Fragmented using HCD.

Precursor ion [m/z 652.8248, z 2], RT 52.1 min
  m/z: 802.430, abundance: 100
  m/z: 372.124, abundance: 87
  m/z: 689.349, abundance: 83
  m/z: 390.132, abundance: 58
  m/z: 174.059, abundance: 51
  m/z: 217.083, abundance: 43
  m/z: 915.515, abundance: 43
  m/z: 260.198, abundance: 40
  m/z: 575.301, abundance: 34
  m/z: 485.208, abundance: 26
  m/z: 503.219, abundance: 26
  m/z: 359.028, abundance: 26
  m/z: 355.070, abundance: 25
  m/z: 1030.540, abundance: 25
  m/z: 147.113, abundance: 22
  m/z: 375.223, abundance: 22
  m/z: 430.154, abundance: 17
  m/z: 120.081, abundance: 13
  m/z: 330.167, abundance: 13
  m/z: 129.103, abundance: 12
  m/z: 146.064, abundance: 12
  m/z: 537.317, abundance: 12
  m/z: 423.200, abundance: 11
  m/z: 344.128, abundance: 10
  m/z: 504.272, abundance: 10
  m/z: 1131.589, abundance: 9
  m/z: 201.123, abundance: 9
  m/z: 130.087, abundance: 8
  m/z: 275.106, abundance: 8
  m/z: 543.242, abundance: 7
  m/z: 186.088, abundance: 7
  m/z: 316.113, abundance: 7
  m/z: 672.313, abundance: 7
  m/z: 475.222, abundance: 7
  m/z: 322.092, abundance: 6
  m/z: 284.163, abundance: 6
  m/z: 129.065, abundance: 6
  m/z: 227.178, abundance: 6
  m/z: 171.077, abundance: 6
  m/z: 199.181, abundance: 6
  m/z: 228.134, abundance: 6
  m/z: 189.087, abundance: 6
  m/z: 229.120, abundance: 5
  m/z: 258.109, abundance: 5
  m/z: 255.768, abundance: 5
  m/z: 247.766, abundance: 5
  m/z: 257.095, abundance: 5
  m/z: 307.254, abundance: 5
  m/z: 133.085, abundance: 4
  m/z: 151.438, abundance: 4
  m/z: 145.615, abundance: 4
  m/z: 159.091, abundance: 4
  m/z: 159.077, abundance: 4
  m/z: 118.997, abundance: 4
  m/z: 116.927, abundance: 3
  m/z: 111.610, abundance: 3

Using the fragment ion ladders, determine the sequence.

Given a precursor m/z of 652.8248 and a charge of 2+, the neutral mass equals 1303.635 Da.

y ladder as read from the C-terminus, with water plus a proton (19.018) as the base:
y1 147.113: +128.095 = K
y2 260.198: +113.085 = L/I
y3 375.223: +115.025 = D
y4 504.272: +129.049 = E
y5 575.301: +71.029 = A
y6 689.349: +114.048 = N
y7 802.430: +113.081 = L/I
y8 915.515: +113.085 = L/I
y9 1030.540: +115.025 = D
y10 1131.589: +101.049 = T
Step from the final y ion to the whole peptide (MH+): 173.05 = M with the terminal +42.01

The b series goes from the N-terminus, and its starting value is a proton (1.007):
b1 174.059: +173.052 = M with the terminal +42.01
b2 275.106: +101.047 = T
b3 390.132: +115.026 = D
b4 503.219: +113.087 = L/I

(ac)-MTDLLNAEDIK is the matched peptide, and its calculated mass is 1303.633 Da. The ladders do not distinguish L from I.

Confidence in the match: firm, 99%
Assigned peaks: 129.103: y1-18, 130.087: y1-17, 146.064: a1, 147.113: y1, 174.059: b1, 186.088: NA internal, 189.087: TD-28 internal, 201.123: DL-28 internal, 217.083: TD internal, 228.134: LN internal, 229.120: DL internal, 257.095: b2-18, 260.198: y2, 275.106: b2, 316.113: AED internal, 330.167: TDL internal, 372.124: b3-18, 375.223: y3, 390.132: b3, 430.154: NAED internal, 475.222: a4, 485.208: b4-18, 503.219: b4, 504.272: y4, 575.301: y5, 672.313: y6-17, 689.349: y6, 802.430: y7, 915.515: y8, 1030.540: y9, 1131.589: y10